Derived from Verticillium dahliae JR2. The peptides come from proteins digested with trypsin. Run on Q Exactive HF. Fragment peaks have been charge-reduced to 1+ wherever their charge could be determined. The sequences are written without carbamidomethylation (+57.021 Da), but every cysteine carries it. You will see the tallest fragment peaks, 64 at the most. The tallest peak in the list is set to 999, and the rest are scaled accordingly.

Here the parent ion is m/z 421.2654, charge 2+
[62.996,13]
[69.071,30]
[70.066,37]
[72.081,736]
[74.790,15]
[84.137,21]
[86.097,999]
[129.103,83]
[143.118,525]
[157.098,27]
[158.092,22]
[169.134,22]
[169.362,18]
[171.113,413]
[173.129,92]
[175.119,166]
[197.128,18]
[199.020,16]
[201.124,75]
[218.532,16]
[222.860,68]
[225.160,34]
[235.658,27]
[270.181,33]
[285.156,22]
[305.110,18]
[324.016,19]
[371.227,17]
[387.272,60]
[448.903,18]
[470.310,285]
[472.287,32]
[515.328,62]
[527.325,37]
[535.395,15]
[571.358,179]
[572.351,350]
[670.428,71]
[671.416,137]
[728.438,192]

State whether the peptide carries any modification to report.
No reportable modification.

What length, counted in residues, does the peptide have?
8 residues in total.

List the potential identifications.
IGVGQVIR - firm, 99%

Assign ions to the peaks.
175.12 -> y1, 387.27 -> y3, 515.33 -> y4, 572.35 -> y5, 671.42 -> y6, 728.44 -> y7, 171.11 -> b2, 270.18 -> b3, 158.09 -> y1-NH3, 143.12 -> a2, 129.10 -> int. GV-CO, 157.10 -> int. GV, 285.16 -> int. VGQ, 72.08 -> Imm-V, 86.10 -> Imm-L/I

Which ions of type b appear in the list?
b2 and b3.

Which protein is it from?
peptidylprolyl isomerase (VDGE_00423, A0A444S8M8), residues 92 to 99 (shared; other genes: 1).

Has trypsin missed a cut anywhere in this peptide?
Missed sites: 0.